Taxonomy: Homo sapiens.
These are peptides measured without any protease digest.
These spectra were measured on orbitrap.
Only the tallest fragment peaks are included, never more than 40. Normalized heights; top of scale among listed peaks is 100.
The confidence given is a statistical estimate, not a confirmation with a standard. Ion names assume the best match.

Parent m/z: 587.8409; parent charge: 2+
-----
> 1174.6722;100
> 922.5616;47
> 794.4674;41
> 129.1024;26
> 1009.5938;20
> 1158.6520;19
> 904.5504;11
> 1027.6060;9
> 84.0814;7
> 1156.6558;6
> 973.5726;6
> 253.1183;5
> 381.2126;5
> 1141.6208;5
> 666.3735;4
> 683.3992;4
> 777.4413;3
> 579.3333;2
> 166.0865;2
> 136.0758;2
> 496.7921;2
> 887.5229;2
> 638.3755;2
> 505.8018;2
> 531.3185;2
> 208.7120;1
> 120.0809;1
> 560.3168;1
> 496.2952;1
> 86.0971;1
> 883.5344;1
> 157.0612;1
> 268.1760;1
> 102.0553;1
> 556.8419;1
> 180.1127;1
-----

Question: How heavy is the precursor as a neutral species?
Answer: Subtract 1.00728 from the m/z and multiply the result by 2: 1173.667 Da.

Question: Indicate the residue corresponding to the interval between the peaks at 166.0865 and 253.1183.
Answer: The difference is 87.0318, which corresponds to serine (S), residue mass 87.0320.

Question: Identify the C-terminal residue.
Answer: Phenylalanine [F].

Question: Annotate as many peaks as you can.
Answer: prec at 1174.6722, b_7 at 922.5616, b_6 at 794.4674, b_8 at 1009.5938, b_7-H2O at 904.5504, K-NH3 immonium at 84.0814, y_2 at 253.1183, y_3 at 381.2126, b_5 at 666.3735, b_6-NH3 at 777.4413, y_1 at 166.0865, b_8-NH3++ at 496.7921, a_5 at 638.3755, F immonium at 120.0809, b_8-H2O++ at 496.2952, b_2-NH3 at 268.1760

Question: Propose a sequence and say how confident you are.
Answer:
#1 KRFSFKKSF	0.99

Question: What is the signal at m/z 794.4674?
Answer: m/z: 794.4674 | Ion: b_6 | Description: the first 6 residues (KRFSFK), charge 1+

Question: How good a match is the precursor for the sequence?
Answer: Referenced to the computed m/z of 587.8402, the error is +1.2 ppm.